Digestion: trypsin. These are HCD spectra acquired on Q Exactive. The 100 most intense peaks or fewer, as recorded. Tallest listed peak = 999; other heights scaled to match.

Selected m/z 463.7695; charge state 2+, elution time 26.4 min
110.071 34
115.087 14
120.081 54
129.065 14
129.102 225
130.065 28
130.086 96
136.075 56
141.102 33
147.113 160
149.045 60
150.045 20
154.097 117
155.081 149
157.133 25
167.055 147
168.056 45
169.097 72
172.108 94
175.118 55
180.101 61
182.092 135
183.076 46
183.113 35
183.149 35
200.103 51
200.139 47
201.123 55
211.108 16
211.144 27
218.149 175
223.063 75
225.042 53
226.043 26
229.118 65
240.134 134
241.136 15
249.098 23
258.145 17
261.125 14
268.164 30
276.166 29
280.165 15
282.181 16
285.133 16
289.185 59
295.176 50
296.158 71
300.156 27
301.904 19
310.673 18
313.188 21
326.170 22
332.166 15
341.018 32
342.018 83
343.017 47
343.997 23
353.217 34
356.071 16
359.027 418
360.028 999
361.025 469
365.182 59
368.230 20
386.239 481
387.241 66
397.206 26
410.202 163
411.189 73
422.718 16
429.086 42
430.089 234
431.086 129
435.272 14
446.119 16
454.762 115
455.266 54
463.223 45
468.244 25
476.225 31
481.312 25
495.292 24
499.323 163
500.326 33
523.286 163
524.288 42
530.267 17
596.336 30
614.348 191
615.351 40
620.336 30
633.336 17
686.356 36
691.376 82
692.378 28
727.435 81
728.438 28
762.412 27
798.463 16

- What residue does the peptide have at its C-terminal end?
  The residue is lysine (K).

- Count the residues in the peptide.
  The peptide has 9 residues.

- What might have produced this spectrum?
  QALDLPAAK (confidence 0.99)

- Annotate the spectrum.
  129.10 y1-18 | 130.09 y1-17 | 147.11 y1 | 172.11 a2 | 182.09 b2-18 | 183.08 b2-17 | 200.10 b2 | 200.14 y2-18 | 201.12 y2-17 | 218.15 y2 | 240.13 internal-PAA | 241.14 internal-PAA isotope | 282.18 internal-LPA | 289.19 y3 | 295.18 b3-18 | 296.16 b3-17 | 300.16 internal-ALD | 313.19 b3 | 326.17 internal-DLP | 353.22 internal-LPAA | 368.23 y4-18 | 386.24 y4 | 387.24 y4 isotope | 397.21 internal-DLPA | 410.20 b4-18 | 411.19 b4-17 | 454.76 precursor-18^2 | 455.27 precursor-18^2 isotope | 499.32 y5 | 500.33 y5 isotope | 523.29 b5-18 | 524.29 b5-18 isotope | 596.34 y6-18 | 614.35 y6 | 615.35 y6 isotope | 620.34 b6-18 | 691.38 b7-18 | 692.38 b7-18 isotope | 727.44 y7 | 728.44 y7 isotope | 762.41 b8-18 | 798.46 y8

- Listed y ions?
  y1, y2, y3, y4, y5, y6, y7 and y8.

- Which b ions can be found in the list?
  b2 and b3.

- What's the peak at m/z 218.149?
  At m/z 218.149 the ion is y2, which denotes the last 2 residues (AK), charge 1+.

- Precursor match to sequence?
  That is an error of +1.3 ppm, since the calculated m/z is 463.7689.